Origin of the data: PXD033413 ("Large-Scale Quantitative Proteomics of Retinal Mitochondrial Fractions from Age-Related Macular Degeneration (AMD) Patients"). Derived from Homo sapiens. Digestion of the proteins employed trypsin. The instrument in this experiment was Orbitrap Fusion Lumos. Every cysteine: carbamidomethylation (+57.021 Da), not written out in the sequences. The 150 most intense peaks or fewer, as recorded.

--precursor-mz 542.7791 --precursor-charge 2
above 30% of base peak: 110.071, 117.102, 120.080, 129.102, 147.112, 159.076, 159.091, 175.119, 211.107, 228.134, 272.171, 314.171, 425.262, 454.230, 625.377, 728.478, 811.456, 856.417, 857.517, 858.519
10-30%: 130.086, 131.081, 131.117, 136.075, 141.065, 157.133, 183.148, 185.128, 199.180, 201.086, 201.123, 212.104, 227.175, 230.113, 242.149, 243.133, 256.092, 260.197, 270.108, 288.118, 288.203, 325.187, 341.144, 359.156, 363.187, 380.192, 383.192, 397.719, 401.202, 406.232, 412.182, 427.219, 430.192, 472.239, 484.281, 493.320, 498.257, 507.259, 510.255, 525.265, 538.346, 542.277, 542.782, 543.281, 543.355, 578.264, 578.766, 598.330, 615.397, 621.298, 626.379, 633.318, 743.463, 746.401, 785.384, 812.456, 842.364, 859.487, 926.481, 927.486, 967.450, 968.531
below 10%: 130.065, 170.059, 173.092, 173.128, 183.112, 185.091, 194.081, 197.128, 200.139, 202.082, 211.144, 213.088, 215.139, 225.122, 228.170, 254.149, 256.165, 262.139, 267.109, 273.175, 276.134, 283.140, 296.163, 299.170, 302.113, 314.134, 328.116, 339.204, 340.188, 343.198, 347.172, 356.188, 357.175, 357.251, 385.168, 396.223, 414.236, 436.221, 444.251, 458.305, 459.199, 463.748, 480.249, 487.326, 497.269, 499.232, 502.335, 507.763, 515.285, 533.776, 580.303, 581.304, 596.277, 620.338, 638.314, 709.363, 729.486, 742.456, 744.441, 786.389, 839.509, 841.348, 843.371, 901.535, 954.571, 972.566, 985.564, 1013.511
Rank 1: ASDWSIHLR
Estimated probability: 0.99
Modifications: none
Molecular formula: C48H73N15O14
Theoretical neutral mass: 1083.5461 Da
Precursor error: -2.3 ppm
Share of listed intensity explained: 25%
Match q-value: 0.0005
Source protein: Neutral alpha-glucosidase AB (GANAB, Q14697)
Measured neutral mass: 1083.544 Da
Cleavage: one end was not made by the enzyme
Stretches of unproven order: none
Annotation: 625.38 -> y5 | 159.09 -> immonium W | 811.46 -> y6 | 175.12 -> y1 | 110.07 -> immonium H | 425.26 -> y3 | 159.08 -> b2 | 543.28 -> p++ M+1 | 538.35 -> y4 | 926.48 -> y7 | 542.78 -> p++ | 507.26 -> y8++ | 626.38 -> y5 M+1 | 288.20 -> y2 | 397.72 -> y6-NH3++ | 131.08 -> a2 | 812.46 -> y6 M+1 | 256.09 -> b3-H2O | 406.23 -> y6++ | 498.26 -> y8-H2O++ | 927.49 -> y7 M+1 | 141.07 -> b2-H2O | 1013.51 -> y8 | 463.75 -> y7++ | 507.76 -> y8++ M+1 | 533.78 -> p-H2O++